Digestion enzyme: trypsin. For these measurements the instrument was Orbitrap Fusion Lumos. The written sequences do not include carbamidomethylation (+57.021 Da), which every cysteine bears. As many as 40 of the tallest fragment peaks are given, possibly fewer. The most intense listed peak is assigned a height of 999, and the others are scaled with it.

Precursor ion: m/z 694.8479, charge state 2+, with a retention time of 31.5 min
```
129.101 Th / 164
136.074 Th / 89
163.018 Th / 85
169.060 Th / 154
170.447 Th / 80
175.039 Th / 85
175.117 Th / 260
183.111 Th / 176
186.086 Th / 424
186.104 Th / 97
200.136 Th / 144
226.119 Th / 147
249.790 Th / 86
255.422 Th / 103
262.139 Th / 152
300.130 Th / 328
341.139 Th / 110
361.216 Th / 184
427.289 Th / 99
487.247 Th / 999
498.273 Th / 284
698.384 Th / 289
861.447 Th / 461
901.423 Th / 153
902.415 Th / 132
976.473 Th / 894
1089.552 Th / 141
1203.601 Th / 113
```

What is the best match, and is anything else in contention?
ANNIDYTVHSVR (high)

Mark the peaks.
imm(Y) = 136.074, b2-NH3 = 169.060, y1 = 175.117, b2 = 186.086, b3 = 300.130, y3 = 361.216, y4 = 498.273, y6 = 698.384, y7 = 861.447, y8 = 976.473, y9 = 1089.552, y10 = 1203.601

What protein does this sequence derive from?
Tripeptidyl-peptidase 2 (TPP2, P29144), residues 468 to 479.

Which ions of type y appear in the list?
y1, y3, y4, y6, y7, y8, y9 and y10.

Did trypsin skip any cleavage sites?
There are none.

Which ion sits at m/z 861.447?
The signal at m/z 861.447 is annotated y7: the last 7 residues (YTVHSVR), charge 1+.